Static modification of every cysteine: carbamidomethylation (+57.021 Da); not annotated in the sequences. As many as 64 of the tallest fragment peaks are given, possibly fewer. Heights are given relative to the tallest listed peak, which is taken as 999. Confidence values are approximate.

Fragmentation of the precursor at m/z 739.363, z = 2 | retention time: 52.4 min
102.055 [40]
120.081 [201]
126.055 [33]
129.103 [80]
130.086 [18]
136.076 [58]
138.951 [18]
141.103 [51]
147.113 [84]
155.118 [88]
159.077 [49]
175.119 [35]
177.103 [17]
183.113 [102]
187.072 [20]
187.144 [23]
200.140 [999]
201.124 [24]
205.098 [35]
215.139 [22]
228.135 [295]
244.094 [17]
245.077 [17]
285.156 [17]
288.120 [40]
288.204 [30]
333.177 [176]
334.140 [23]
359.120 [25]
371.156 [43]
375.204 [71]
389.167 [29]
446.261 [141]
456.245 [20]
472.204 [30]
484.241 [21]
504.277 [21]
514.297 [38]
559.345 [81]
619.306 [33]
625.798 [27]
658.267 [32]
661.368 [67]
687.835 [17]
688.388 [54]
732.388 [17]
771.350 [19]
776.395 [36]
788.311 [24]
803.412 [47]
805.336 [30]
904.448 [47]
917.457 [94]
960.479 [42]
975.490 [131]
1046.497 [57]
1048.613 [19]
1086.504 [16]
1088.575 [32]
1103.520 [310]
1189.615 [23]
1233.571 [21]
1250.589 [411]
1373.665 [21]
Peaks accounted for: 147.113 y1 | 333.177 y3 | 446.261 y4 | 559.345 y5 | 688.388 y6 | 803.412 y7 | 917.457 y8 | 1046.497 y9 | 1103.520 y10 | 1250.589 y11 | 625.798 y11++ | 228.135 b2 | 375.204 b3 | 129.103 y1-H2O | 130.086 y1-NH3 | 1086.504 y10-NH3 | 1233.571 y11-NH3 | 200.140 a2 | 159.077 internal GE-CO | 177.103 internal FG-CO | 187.072 internal GE | 205.098 internal FG | 244.094 internal EN | 245.077 internal DE | 334.140 internal FGE | 359.120 internal END | 472.204 internal NDEL | 102.055 imm E | 120.081 imm F
Match: NIFGENDELIGEK, probability 99%
Mods: none
Chemical formula: C64H100N16O24
Calculated mass: 1476.7096 Da
Matched intensity: 73%
Neutral mass: 1476.711 Da
Further peaks fit a co-eluting peptide: VKSEVLDEQDINNLDESLR (3+, m/z 739.37): 175.119 y1 | 288.204 y2 | 504.277 y4 | 619.306 y5 | 732.388 y6 | 960.479 y8

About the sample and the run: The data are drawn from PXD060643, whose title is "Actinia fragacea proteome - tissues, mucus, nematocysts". Sampled organism(s): Actinia fragacea. Sample details: extract: SDT buffer protein extract, trypsin digest. Digestion of the proteins employed trypsin. Spectra from Q Exactive HF, fragmentation method HCD.